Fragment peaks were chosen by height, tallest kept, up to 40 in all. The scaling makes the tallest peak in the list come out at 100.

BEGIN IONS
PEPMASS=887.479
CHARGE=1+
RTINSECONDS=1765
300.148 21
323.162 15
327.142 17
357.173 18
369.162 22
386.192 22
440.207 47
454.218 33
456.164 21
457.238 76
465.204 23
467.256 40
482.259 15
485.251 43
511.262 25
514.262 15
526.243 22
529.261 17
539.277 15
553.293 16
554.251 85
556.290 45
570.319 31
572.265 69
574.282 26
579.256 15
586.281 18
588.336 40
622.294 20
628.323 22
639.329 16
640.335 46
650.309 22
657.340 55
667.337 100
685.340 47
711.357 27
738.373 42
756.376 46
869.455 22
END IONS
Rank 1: AEVQGSLAL, favoured; else LEGGSQLAL, outside chance
More than one sequence is compatible with the scan.
What each peak is, assuming the first:
588.336 → y6
300.148 → b3 +AEV
485.251 → b5 +QG
572.265 → b6 +S
685.340 → b7 +L
756.376 → b8 +A
570.319 → y6-H2O
554.251 → b6-H2O
667.337 → b7-H2O
738.373 → b8-H2O
457.238 → a5
657.340 → a7
869.455 → p-H2O
357.173 → internal EVQ

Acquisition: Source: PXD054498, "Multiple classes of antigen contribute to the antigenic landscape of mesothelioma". The sample was sourced from Homo sapiens. Experimental condition: material: pleural effusion cells; clinical group: epithelioid malignant pleural mesothelioma; extract: HLA class I peptides (W6/32 immunoprecipitation). The peptides were measured without protease digestion. Instrument | Bruker Daltonics timsTOF series.